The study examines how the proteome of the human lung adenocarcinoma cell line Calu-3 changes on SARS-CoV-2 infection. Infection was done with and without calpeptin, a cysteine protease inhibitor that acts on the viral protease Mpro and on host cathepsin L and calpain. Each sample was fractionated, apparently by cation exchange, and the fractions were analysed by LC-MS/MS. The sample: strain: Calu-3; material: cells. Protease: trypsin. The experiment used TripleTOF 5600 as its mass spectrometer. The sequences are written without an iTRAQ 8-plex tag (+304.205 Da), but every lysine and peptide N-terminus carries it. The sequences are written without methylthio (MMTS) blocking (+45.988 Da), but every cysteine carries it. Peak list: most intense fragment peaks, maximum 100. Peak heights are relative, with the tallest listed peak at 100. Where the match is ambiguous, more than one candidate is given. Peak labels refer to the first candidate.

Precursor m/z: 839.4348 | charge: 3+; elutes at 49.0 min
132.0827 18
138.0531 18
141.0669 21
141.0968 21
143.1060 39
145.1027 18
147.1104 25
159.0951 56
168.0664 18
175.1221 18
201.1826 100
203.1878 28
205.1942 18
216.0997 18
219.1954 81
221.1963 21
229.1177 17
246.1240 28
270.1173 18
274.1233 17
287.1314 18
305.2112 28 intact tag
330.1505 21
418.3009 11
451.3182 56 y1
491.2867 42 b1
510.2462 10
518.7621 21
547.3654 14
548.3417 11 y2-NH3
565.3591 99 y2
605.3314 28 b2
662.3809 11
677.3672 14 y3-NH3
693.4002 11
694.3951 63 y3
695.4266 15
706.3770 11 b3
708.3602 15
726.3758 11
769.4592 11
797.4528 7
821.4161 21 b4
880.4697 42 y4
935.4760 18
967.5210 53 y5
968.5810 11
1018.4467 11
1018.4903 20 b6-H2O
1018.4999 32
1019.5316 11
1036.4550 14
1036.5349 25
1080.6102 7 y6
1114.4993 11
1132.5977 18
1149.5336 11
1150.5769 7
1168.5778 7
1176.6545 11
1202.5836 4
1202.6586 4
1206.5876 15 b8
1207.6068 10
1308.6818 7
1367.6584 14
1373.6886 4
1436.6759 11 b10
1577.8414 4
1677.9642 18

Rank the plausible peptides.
{"WNTDNTLGTEISWENK": 0.99}

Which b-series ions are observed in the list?
b1, b2, b3, b4, b8 and b10.

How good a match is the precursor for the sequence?
We calculate m/z 839.4341, so the error is +0.8 ppm.

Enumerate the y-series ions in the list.
y1, y2, y3, y4, y5 and y6.